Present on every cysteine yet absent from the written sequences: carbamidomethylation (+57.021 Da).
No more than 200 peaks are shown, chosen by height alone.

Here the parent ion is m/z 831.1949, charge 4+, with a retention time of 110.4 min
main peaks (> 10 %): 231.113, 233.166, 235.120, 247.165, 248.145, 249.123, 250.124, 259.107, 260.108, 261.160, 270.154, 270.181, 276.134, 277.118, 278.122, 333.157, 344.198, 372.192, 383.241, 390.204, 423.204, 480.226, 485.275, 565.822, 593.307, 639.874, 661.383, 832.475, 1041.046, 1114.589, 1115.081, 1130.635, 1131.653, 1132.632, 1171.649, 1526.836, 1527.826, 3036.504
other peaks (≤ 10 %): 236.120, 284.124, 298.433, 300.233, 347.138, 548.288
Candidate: EFLLGFQFIFASMQK[Label:13C(6)15N(2)]PEGLPHISDVVLDK[Label:13C(6)15N(2)], probability 0.60; anything else, probability 0.40
Precursor neutral mass: 3320.750 Da
Annotated peaks:
233.17: int FL-CO
235.12: int PH
249.12: a2
250.12: a2 isotope
259.11: b2-H2O
260.11: int MQ
261.16: int FL
270.15: y2
276.13: int FQ
277.12: b2
278.12: b2 isotope
284.12: int PEG
333.16: int GFQ
347.14: int SMQ
372.19: b3-H2O
383.24: y3
390.20: b3
423.20: int FQF
480.23: int GFQF
485.28: b4-H2O
565.82: y10++
1130.64: y10
1526.84: y14

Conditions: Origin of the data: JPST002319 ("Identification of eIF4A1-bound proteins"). Sample source (organism): Homo sapiens. The sample: strain: HEK293; material: cells; extract: streptavidin pulldown; silac mix: light naive cells vs heavy SBP-tagged eIF4A1-expressing cells. enzyme=trypsin. The instrument used was Q Exactive.